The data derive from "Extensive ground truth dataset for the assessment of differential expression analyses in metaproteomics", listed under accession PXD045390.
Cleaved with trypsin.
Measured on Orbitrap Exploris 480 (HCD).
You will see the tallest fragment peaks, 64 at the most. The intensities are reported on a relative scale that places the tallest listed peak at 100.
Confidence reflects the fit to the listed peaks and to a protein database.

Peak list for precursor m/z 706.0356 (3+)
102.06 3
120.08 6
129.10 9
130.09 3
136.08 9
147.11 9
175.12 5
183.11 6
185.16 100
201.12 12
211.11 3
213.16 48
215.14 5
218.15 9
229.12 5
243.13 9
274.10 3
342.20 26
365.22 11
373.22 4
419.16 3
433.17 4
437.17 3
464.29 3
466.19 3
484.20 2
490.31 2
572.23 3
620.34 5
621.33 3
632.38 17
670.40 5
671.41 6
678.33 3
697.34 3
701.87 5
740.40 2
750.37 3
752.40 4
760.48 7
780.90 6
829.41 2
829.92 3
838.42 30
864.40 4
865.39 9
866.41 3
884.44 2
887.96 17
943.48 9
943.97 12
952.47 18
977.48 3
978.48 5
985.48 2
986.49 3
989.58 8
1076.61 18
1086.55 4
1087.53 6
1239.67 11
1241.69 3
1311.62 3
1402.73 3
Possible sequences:
1) VIEVN[+0.9840]GTYYSTQKPAVFAK | 99%
Modified residues: deamidation on N5; Elemental formula: C98H150N22O30; Theoretical neutral mass: 2115.0888 Da; Error: -1.8 ppm; Matched intensity: 82%; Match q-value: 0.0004; Neutral mass: 2115.085 Da
Matched peaks: 102.06 (Imm-E), 120.08 (Imm-F), 129.10 (y_1-H2O), 130.09 (y_1-NH3), 136.08 (Imm-Y), 147.11 (y_1), 183.11 (y_3++), 185.16 (a_2), 201.12 (y_2-NH3), 211.11 (internal EV-H2O), 213.16 (b_2), 215.14 (internal IE-CO), 218.15 (y_2), 229.12 (internal EV), 243.13 (internal IE), 274.10 (internal N[+0.9840]GT), 342.20 (b_3), 365.22 (y_3), 437.17 (internal N[+0.9840]GTY), 464.29 (y_4), 620.34 (y_11++), 632.38 (y_6), 697.34 (b_7-NH3), 701.87 (y_12++), 752.40 (y_13++), 760.48 (y_7), 780.90 (y_14++), 829.41 (y_15-H2O++), 829.92 (y_15-H2O++ isotope), 838.42 (y_15++), 887.96 (y_16++), 943.48 (y_17-H2O++), 943.97 (y_17-NH3++), 952.47 (y_17++), 989.58 (y_9), 1076.61 (y_10), 1239.67 (y_11), 1402.73 (y_12)